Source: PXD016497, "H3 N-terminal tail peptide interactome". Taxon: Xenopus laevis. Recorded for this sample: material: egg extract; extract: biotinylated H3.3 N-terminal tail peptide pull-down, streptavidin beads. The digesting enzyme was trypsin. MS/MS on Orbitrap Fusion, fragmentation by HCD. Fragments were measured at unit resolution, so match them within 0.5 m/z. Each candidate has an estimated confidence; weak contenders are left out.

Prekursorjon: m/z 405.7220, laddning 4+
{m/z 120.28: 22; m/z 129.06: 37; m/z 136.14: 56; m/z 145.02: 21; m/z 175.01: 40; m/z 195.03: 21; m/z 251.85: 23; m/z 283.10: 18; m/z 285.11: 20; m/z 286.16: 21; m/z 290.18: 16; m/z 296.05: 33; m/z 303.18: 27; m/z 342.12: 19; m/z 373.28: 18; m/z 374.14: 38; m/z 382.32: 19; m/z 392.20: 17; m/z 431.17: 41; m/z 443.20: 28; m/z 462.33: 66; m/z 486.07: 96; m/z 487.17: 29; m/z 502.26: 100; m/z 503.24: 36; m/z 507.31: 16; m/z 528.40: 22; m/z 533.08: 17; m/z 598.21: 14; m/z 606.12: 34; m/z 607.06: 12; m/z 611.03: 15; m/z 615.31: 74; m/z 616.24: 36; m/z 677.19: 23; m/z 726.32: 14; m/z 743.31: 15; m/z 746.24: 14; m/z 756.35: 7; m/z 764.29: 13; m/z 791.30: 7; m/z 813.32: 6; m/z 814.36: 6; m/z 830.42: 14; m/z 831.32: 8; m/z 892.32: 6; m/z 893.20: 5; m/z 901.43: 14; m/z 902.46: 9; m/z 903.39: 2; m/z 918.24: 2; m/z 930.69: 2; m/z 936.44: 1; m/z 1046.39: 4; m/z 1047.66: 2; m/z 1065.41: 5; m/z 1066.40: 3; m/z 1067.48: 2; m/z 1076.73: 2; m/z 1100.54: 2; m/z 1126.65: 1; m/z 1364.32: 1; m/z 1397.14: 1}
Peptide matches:
* ITGHFYASQLAQRK	firm, 99%
Mods: none | Molecular formula: C73H114N22O20 | Precursor mass error: +0.6 ppm | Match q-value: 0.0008 | Observed mass: 1618.859 Da
Peaks accounted for: [(303.18, "y2+"), (431.17, "y3+"), (502.26, "y4+"), (251.85, "y4++"), (615.31, "y5+"), (743.31, "y6+"), (830.42, "y7+"), (901.43, "y8+"), (533.08, "y9++"), (606.12, "y10++"), (129.06, "y1-H2O+"), (285.11, "y2-H2O+"), (286.16, "y2-NH3+"), (726.32, "y6-NH3+"), (813.32, "y7-NH3+"), (1046.39, "y9-H2O+"), (598.21, "y5-NH3+ or y10-NH3++"), (136.14, "Imm-Y"), (616.24, "y5+ isotope"), (831.32, "y7+ isotope"), (902.46, "y8+ isotope")]